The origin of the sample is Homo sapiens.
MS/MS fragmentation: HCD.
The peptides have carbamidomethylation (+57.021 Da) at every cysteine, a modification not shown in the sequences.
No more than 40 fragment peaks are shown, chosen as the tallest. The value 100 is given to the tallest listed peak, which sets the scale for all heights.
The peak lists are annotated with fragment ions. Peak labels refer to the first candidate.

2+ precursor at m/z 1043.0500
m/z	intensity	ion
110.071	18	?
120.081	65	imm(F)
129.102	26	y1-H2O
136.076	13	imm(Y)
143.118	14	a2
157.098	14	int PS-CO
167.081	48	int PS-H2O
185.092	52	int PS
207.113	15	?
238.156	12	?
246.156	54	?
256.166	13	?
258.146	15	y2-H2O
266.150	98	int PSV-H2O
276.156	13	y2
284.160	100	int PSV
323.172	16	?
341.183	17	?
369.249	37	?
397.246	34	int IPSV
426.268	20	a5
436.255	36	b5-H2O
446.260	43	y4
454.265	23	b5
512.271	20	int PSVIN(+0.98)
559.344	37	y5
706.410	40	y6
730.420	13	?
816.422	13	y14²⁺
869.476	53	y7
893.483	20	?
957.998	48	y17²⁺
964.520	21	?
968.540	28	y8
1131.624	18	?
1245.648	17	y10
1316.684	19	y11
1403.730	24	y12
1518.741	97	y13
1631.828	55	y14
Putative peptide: GIPSVIN(+0.98)SANYVYFLGLEK
Assignment confidence: 0.99
Modified residues: deamidation on N7; Chemical formula: C98H149N21O29; Theoretical neutral mass: 2084.0830 Da; Precursor mass error: +1.2 ppm; Bond coverage: 12 of 18; Protein match: Geranylgeranyl pyrophosphate synthase (GGPS1, O95749); Protein positions: 84-102; Taxon: Homo sapiens